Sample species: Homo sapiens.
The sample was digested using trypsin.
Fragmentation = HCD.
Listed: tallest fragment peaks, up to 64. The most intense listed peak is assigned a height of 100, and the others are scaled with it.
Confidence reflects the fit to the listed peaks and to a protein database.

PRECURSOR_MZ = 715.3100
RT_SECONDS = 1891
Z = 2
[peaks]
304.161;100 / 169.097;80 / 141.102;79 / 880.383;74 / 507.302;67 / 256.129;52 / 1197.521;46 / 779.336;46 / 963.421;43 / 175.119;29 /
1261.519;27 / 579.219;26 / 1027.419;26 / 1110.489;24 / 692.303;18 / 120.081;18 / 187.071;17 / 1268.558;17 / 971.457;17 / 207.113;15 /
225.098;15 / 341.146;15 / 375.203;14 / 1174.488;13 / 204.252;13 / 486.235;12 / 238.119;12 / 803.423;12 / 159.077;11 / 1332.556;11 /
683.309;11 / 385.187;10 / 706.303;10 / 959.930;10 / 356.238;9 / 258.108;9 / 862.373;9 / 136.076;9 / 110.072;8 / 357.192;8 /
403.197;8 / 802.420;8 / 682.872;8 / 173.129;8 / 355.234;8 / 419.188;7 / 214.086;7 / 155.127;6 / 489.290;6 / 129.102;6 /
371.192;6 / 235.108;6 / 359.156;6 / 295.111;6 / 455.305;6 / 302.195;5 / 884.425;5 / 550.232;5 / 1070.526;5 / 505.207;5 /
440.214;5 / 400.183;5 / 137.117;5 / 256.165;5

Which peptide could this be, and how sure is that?
PASFM(ox)TSIC(cam)DER
Estimated probability: 99%

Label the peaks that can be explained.
imm F 120.081 | a2 141.102 | int(AS) 159.077 | b2 169.097 | y1 175.119 | int(SF-CO) 207.113 | int(SF) 235.108 | b3-H2O 238.119 | b3 256.129 | int(FM(ox)) 295.111 | y2 304.161 | a4 375.203 | b4-H2O 385.187 | b4 403.197 | y3 419.188 | b5-CH4SO 486.235 | y8-H2O++ 505.207 | b5 550.232 | y4 579.219 | prec-CH4SO++ 683.309 | y5 692.303 | prec-H2O++ 706.303 | y6 779.336 | y7-H2O 862.373 | y7 880.383 | y8-CH4SO 963.421 | y8 1027.419 | y9-CH4SO 1110.489 | y9 1174.488 | y10-CH4SO 1197.521 | y10 1261.519 | y11-CH4SO 1268.558 | y11 1332.556

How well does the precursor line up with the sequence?
Against the calculated m/z of 715.3080, the error is +2.9 ppm.

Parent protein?
ATP-citrate synthase (ACLY, P53396), residues 837 to 848.